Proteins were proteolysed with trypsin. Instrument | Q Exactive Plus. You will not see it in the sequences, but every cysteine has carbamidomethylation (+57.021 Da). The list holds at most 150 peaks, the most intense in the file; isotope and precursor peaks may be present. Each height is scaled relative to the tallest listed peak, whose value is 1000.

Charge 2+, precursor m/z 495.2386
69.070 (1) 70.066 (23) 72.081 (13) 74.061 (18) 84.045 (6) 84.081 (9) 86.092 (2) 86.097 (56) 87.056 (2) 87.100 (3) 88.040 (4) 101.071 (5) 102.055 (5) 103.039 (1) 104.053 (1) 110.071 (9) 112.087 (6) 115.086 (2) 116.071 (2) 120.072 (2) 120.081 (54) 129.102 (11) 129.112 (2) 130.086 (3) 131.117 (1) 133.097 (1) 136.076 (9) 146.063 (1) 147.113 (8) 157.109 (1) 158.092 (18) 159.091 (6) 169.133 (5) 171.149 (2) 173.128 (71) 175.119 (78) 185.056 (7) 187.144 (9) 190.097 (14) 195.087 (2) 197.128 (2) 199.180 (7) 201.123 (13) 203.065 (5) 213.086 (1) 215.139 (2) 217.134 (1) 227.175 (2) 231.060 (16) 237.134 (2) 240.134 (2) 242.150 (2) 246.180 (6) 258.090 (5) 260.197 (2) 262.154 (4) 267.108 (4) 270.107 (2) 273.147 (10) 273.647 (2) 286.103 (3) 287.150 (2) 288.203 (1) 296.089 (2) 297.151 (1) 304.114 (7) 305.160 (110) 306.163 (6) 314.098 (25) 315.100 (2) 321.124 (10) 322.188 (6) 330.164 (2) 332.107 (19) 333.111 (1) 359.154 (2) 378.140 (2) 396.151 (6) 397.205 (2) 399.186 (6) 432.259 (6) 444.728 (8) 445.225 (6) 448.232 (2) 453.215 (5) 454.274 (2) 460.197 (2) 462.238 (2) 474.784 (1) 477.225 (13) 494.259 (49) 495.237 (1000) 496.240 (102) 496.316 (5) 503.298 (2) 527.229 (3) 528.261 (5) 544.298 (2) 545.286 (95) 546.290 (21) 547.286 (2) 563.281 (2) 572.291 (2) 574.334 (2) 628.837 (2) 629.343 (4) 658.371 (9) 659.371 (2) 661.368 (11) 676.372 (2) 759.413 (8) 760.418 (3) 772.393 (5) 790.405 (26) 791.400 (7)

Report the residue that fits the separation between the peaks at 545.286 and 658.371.
For a gap of 113.085, the match is leucine or isoleucine (L/I), with residue mass 113.084.

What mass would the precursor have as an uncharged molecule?
988.463 Da, which is the difference m/z − 1.00728 multiplied by 2.

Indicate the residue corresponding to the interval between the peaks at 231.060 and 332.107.
The residue mass of threonine (T) is 101.048, which matches the gap of 101.047.

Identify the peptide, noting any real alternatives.
  DDTLPCLR: 0.99

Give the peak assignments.
70.066 imm P, 74.061 imm T, 86.097 imm L/I, 87.100 imm L/I+i, 88.040 a1, 112.087 imm R-NH3, 129.112 imm R, 157.109 y1-H2O, 158.092 y1-NH3, 175.119 y1, 203.065 a2, 231.060 b2, 273.147 y4(2+), 273.647 y4(2+)+i, 288.203 y2, 304.114 a3, 314.098 b3-H2O, 315.100 b3-H2O+i, 330.164 DTL internal, 332.107 b3, 333.111 b3+i, 448.232 y3, 495.237 parent(2+), 528.261 y4-NH3, 545.286 y4, 546.290 y4+i, 658.371 y5, 659.371 y5+i, 759.413 y6, 760.418 y6+i

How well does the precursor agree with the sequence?
The expected m/z is 495.2397, making the error -2.2 ppm.

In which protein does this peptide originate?
protein-synthesizing GTPase (NEZAVI_LOCUS170, A0A9P0GYX7), residues 111 to 118.